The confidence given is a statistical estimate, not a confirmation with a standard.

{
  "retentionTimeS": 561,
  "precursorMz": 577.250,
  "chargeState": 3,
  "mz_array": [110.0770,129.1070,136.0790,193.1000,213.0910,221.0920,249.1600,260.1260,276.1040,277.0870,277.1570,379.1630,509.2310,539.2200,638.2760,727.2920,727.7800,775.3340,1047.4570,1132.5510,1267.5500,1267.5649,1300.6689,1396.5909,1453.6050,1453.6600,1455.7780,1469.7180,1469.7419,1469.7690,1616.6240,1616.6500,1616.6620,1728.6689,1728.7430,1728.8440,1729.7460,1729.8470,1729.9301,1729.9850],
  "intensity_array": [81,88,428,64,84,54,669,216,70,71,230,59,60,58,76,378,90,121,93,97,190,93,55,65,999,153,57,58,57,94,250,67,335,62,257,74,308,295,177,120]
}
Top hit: IYGEGYSNAHESKQM(+15.99) - 99%
Chemical formula: C73H108N20O27S
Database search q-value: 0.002
From protein: Synaptogyrin-2 (SYNGR2, O43760)
Position in protein: 43-57
Neutral mass: 1728.728 Da
Peak assignments: y13 (1453.6050), a2 (249.1600), y13^2 (727.2920), y14 (1616.6620), precursor (1729.7460), b2 (277.1570), y11 (1267.5500), y6 (775.3340), y9 (1047.4570), y5 (638.2760), y2-17 (277.0870), y2-18 (276.1040), y12 (1396.5909), internal-YG-28 (193.1000), y4 (509.2310), y6-18^2 (379.1630), internal-YG (221.0920)

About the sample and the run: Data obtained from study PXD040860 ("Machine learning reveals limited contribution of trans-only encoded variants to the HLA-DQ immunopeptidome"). Material from Homo sapiens was analysed. The sample: run type: fraction series; strain: IHW09090; material: HLA-homozygous B lymphoblastoid cells; medium: RPMI with 15% fetal bovine serum and sodium pyruvate; extract: HLA-DQ-bound peptides (SPVL3 antibody affinity eluate); fraction: RP-HPLC fraction 15. Measurement was carried out with no protease digestion. Acquisition was done on TripleTOF 5600.